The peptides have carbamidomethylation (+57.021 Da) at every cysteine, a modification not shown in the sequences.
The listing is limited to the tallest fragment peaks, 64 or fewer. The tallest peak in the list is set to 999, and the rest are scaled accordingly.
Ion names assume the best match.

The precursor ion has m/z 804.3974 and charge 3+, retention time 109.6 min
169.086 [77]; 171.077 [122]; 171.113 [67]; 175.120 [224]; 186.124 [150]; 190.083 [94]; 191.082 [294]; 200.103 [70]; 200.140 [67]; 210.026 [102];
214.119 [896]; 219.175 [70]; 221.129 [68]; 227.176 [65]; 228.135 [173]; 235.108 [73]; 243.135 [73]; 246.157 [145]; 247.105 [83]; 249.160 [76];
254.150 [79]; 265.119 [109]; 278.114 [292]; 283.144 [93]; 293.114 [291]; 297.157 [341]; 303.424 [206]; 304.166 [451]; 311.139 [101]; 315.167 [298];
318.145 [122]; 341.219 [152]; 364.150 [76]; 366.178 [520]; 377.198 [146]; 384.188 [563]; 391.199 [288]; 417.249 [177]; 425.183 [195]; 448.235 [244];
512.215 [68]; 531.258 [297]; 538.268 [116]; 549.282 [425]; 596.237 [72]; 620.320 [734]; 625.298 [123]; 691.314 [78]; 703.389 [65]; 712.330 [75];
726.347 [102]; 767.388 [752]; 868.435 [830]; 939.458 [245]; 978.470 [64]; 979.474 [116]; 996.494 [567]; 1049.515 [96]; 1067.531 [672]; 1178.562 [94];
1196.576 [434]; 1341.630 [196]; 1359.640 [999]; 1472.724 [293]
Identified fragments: 1359.640 -> y12, 214.119 -> b2, 868.435 -> y8, 767.388 -> y7, 620.320 -> y6, 1067.531 -> y10, 996.494 -> y9, 384.188 -> b4-H2O, 1196.576 -> y11, 549.282 -> y5, 297.157 -> b3-H2O, 315.167 -> b3, 531.258 -> b5-H2O, 1472.724 -> y13, 278.114 -> internal YN, 293.114 -> internal YE, 391.199 -> internal YNL, 939.458 -> b8, 448.235 -> y4, 175.120 -> y1, 1341.630 -> y12-H2O, 425.183 -> internal FYN, 228.135 -> internal NL, 341.219 -> internal NLI, 186.124 -> a2, 377.198 -> y3, 246.157 -> y2, 979.474 -> y9-NH3, 538.268 -> internal FYNL, 265.119 -> internal YE-CO, 311.139 -> internal FY, 1049.515 -> y10-H2O, 1178.562 -> y11-H2O, 283.144 -> internal FY-CO, 364.150 -> internal YEA, 712.330 -> b6, 235.108 -> internal SF, 200.103 -> internal AQ, 512.215 -> internal SFYN, 200.140 -> internal NL-CO, 227.176 -> internal LI
Sequence: [+43.0058]-AVTSFYNLIYEAQTFATAMAR
Estimated confidence: 0.80
Could also be: n/a
Observed mass: 2410.170 Da

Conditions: Organism of origin: Candidatus Nitrospira inopinata. Proteins were digested with trypsin. These are HCD spectra acquired on Q Exactive HF.